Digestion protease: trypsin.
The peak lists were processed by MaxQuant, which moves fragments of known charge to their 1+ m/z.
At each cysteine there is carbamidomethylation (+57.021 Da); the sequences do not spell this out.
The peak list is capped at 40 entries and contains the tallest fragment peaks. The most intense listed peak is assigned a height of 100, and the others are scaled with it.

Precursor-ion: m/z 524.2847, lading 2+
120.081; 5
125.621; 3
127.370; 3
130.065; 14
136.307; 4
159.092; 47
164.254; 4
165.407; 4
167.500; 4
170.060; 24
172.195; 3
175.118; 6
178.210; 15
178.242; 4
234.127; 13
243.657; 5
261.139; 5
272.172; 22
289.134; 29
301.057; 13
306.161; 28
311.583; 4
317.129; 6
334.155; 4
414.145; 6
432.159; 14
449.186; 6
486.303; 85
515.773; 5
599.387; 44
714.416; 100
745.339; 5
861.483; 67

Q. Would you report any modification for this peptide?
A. No modifications to list.

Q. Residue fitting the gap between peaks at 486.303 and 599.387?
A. With a residue mass of 113.084, leucine or isoleucine (L/I) matches the gap of 113.084.

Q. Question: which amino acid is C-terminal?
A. Arginine [R].

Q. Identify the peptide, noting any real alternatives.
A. WFDIPLTR
P(correct): 0.99
Not ruled out: n/a

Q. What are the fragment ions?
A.
714.416 y6
486.303 y4
861.483 y7
159.092 immonium W
599.387 y5
306.161 a2
449.186 b3
175.118 y1
515.773 p-NH3^2
243.657 y4^2
120.081 immonium F
334.155 b2

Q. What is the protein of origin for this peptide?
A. Protein purity of essence isoform X1 (LOC118262946, A0A9R0DUV4, Spodoptera frugiperda), residues 2465 to 2472; the same sequence is also encoded elsewhere (other genes: 3).